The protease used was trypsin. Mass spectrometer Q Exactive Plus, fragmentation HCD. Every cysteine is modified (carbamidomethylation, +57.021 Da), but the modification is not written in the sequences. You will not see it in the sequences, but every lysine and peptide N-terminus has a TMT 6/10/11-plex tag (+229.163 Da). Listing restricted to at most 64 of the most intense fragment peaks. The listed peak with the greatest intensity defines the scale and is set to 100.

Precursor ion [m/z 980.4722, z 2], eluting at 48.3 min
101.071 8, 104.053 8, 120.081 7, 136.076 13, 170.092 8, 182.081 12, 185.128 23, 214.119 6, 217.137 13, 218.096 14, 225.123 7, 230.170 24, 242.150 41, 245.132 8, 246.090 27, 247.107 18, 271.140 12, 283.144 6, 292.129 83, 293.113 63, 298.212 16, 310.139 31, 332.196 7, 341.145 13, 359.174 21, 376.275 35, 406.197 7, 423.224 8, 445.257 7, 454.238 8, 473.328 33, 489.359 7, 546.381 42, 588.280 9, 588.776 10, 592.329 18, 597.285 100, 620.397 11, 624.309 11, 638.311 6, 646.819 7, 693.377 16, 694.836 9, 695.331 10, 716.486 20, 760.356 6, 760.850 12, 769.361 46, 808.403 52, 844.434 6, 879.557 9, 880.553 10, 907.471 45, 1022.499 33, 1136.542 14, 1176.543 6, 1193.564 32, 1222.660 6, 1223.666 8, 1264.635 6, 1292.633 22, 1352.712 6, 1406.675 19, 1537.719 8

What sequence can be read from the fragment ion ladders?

Converting the precursor at m/z 980.4722 (2+) to neutral mass gives 1958.930 Da.

For the y series, read from the C-terminus and start from water plus a proton (19.018):
y1 182.081: +163.063 = Y
y2 310.139: +128.058 = Q
y3 423.224: +113.085 = L/I
From the last y ion to the whole peptide (MH+): 1536.71 = an unresolved gap

b series, N-terminal end first, starting from the mass of a proton (1.007):
b2 445.257: +444.250 = a gap that could be N + T, or Q + S, after taking off the terminal +229.16
b3 592.329: +147.072 = F
b4 693.377: +101.048 = T
b5 808.403: +115.026 = D
b6 907.471: +99.068 = V
b7 1022.499: +115.028 = D
b8 1136.542: +114.043 = N
b9 1193.564: +57.022 = G
b10 1292.633: +99.069 = V
b11 1406.675: +114.042 = N
b12 1537.719: +131.044 = M
Last b ion to MH+ minus water: 404.21 = an unresolved gap

Combined: {444.250}FTDVDNGVNMLQY. These steps give only the mass of each gap. Each L may be isoleucine.

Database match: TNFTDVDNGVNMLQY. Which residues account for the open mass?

The gap of 444.250 is [TMT6plex]-TN, calculated 444.254.
The whole peptide comes to 1958.925 Da, against 1958.930 measured.

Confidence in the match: 0.99
Assigned peaks: 101.071 = imm Q, 104.053 = imm M, 120.081 = imm F, 136.076 = imm Y, 182.081 = y1, 230.170 = intact tag, 271.140 = int NGV, 292.129 = y2-H2O, 293.113 = y2-NH3, 310.139 = y2, 359.174 = int NML, 406.197 = y3-NH3, 423.224 = y3, 445.257 = b2, 592.329 = b3, 693.377 = b4, 808.403 = b5, 907.471 = b6, 1022.499 = b7, 1136.542 = b8, 1176.543 = b9-NH3, 1193.564 = b9, 1264.635 = a10, 1292.633 = b10, 1406.675 = b11, 1537.719 = b12